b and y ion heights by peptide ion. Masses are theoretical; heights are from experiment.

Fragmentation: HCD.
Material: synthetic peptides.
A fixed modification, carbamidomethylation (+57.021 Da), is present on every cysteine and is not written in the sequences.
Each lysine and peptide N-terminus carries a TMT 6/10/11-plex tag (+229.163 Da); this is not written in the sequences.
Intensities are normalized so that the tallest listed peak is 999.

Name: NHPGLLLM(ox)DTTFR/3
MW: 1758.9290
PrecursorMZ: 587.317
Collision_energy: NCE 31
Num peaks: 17
175.119 50 y1
318.177 739 b4++
322.187 100 y2
344.213 120 b1
374.719 999 b5++
431.261 859 b6++
481.272 989 b2
487.803 180 b7++
524.283 170 y4
639.310 240 y5
640.339 300 y11++
719.882 60 b11++
748.430 140 b5
786.345 330 y6
899.429 310 y7
1012.513 150 y8
1125.597 70 y9

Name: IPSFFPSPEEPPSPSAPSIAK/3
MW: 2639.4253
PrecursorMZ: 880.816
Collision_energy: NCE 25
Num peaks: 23
343.254 40 b1
372.744 40 y5++
376.276 40 y1
447.313 50 y2
500.305 60 y8++
592.348 20 y10++
640.874 999 y11++
647.429 10 y4
674.407 30 b4
705.396 10 y12++
744.482 180 y5
815.519 20 y6
818.443 70 y14++
821.476 170 b5
902.551 10 y7
910.486 20 y16++
999.604 110 y8
1005.561 140 b7
1086.636 20 y9
1183.688 70 y10
1231.656 40 b9
1280.741 90 y11
1360.699 300 b10

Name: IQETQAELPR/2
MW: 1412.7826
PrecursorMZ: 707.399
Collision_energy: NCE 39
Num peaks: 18
175.119 450 y1
272.172 604 y2
343.254 768 b1
385.256 900 y3
471.313 406 b2
514.298 55 y4
585.336 143 y5
600.355 439 b3
701.403 296 b4
713.394 143 y6
814.442 439 y7
829.462 406 b5
900.499 461 b6
943.484 263 y8
1029.541 999 b7
1071.543 724 y9
1142.625 252 b8
1239.678 121 b9

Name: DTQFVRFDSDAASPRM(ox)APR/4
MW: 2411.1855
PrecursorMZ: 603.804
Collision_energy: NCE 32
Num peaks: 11
175.119 222 y1
343.209 111 y3
345.197 222 b1
486.756 888 y9++
488.774 222 b6++
574.303 222 b3
619.822 333 b8++
720.852 999 b10++
721.372 888 b4
756.370 333 b11++
791.889 222 b12++

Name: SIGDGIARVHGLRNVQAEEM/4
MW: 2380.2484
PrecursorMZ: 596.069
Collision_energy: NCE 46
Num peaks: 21
150.058 999 y1
279.101 30 y2
317.202 300 b1
430.286 160 b2
431.581 70 b11+++
487.308 170 b3
500.293 230 b8++
521.309 190 b13+++
549.827 70 b9++
559.323 210 b14+++
592.346 200 b15+++
602.335 789 b4
618.357 140 b10++
635.032 250 b16+++
646.867 180 b11++
658.711 80 b17+++
659.356 420 b5
701.726 60 b18+++
703.409 120 b12++
772.440 140 b6
843.477 70 b7

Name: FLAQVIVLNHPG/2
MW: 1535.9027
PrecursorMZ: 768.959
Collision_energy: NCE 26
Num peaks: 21
173.092 130 y2
310.151 120 y3
377.239 30 b1
424.194 40 y4
490.323 40 b2
537.278 40 y5
561.360 20 b3
636.346 30 y6
682.916 999 b10++
689.418 70 b4
731.443 40 b11++
788.487 150 b5
848.499 20 y8
901.571 250 b6
976.557 20 y9
1000.639 270 b7
1047.595 30 y10
1113.723 240 b8
1160.679 20 y11
1227.766 529 b9
1364.825 120 b10

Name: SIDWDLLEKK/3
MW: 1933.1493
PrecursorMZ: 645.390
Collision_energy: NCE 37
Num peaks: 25
317.202 290 b1
367.270 260 y2++
376.276 290 y1
430.286 150 b2
431.792 140 y3++
488.334 150 y4++
544.876 999 y5++
545.313 739 b3
602.389 110 y6++
695.429 649 y7++
731.393 80 b4
733.534 110 y2
752.942 200 y8++
779.948 120 b9++
809.484 140 y9++
846.419 789 b5
862.576 160 y3
959.504 200 b6
975.660 110 y4
1072.588 100 b7
1088.744 60 y5
1201.630 110 b8
1203.771 60 y6
1389.851 20 y7
1504.878 20 y8